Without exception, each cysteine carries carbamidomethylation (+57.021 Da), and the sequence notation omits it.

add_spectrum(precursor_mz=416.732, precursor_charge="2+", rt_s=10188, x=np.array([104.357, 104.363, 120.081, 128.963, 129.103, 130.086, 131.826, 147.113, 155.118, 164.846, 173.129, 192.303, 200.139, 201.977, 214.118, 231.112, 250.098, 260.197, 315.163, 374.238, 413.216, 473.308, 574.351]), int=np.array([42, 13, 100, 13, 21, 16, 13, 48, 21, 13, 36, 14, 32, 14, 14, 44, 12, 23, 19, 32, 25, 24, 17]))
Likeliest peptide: [Gln->pyro-Glu]-QFTVNLK (99%)
PTMs: cyclisation to pyroglutamate on the N-terminus
Bond coverage: 5 of 6
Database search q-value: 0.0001
Source protein: Azurin (BB3856, P0A321)
Species: Bordetella bronchiseptica
Fragment matches:
120.08  F immonium
129.10  y(1)-H2O
130.09  y(1)-NH3
147.11  y(1)
214.12  int(VN)
231.11  a(2)
260.20  y(2)
315.16  int(TVN)
374.24  y(3)
473.31  y(4)
574.35  y(5)

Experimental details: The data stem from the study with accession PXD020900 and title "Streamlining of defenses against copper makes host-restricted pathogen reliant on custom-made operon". The biological source of the sample is Bordetella bronchiseptica. The sample: material: cells; medium: Stainer-Scholte medium. Digested with trypsin. Measured on Q Exactive.